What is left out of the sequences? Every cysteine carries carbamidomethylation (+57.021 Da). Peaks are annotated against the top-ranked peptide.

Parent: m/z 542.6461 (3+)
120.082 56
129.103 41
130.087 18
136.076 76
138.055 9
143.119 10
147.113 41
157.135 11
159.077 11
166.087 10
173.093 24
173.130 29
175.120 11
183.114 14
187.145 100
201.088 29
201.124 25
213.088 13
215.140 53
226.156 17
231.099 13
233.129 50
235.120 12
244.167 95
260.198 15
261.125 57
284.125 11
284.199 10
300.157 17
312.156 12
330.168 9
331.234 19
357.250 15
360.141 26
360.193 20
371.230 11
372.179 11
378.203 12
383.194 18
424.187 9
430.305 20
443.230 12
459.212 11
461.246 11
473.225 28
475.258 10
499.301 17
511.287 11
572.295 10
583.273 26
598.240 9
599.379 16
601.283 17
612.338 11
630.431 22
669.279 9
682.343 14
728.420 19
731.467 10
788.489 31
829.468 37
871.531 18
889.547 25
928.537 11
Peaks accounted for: 147.113 = y1, 260.198 = y2, 331.234 = y3, 430.305 = y4, 630.431 = y6, 731.467 = y7, 788.489 = y8, 889.547 = y9, 215.140 = b2, 378.203 = b3, 475.258 = b4, 129.103 = y1-H2O, 130.087 = y1-NH3, 871.531 = y9-H2O, 360.193 = b3-H2O, 187.145 = a2, 284.199 = IVA internal, 371.230 = SIVA internal, 424.187 = YPY internal, 136.076 = immonium Y
Peptide: TLYPYVTGTSIVAIK
Estimated probability: 99%
PTMs: none | Mass error: +5.4 ppm | Intensity explained: 39% | Backbone bonds with an ion: 11 of 14 | Source protein: Proteasome subunit beta type-4 (PBG1, Q7DLR9) | Protein's organism: Arabidopsis thaliana | Measured neutral mass: 1624.916 Da | Order not fixed by the main ion series: T1-L2, Y5-V6, S10-I11

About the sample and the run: The sample originates from Arabidopsis thaliana. The sample: strain: Col-0; genotype: wild type; material: seedlings (cotyledons); treatment: none (no lincomycin); time: 6 days after sowing; extract: soluble protein fraction. The proteins had been digested by trypsin. Acquisition instrument: Q Exactive.